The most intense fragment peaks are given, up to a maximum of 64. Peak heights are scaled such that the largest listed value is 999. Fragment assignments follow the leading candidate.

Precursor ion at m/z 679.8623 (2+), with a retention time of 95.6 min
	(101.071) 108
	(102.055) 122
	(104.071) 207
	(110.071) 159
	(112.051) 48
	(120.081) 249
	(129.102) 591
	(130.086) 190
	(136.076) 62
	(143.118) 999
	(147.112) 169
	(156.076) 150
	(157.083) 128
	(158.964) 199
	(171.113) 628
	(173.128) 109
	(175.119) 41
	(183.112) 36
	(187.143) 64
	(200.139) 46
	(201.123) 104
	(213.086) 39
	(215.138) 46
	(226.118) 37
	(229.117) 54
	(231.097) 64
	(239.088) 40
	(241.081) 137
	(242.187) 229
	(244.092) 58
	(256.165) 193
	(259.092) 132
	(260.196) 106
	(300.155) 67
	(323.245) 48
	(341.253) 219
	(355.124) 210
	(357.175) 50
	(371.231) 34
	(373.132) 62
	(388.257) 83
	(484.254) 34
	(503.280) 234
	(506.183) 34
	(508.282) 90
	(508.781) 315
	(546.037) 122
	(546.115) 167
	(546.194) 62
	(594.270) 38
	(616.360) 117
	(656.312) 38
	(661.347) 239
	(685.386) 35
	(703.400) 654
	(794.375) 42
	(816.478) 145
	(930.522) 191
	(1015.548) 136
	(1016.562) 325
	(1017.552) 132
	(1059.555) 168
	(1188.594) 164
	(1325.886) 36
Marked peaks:
147.112,y1 +K
260.196,y2 +I
388.257,y3 +Q
503.280,y4 +D
616.360,y5 +I
703.400,y6 +S
816.478,y7 +L
930.522,y8 +N
1059.555,y9 +E
1188.594,y10 +E
171.113,b2 +AV
300.155,b3 +E
656.312,b6 +ENL
129.102,y1-H2O
130.086,y1-NH3
242.187,y2-H2O
371.231,y3-NH3
685.386,y6-H2O
143.118,a2
173.128,internal LS-CO
183.112,internal LS-H2O
201.123,internal LS
229.117,internal VE
231.097,internal EE-CO
241.081,internal EE-H2O
244.092,internal EN
259.092,internal EE
355.124,internal EEN-H2O
357.175,internal ENL
373.132,internal EEN
101.071,Q immonium
102.055,E immonium
Call: AVEENLSIDQIK, 0.99
Modified residues: none | Chemical formula: C58H99N15O22 | Share of listed intensity explained: 62% | Cleavages seen: 10 of 11 | Neutral mass: 1357.710 Da

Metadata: Biological source: Arabidopsis thaliana. Digested with trypsin. Acquired on Q Exactive with HCD.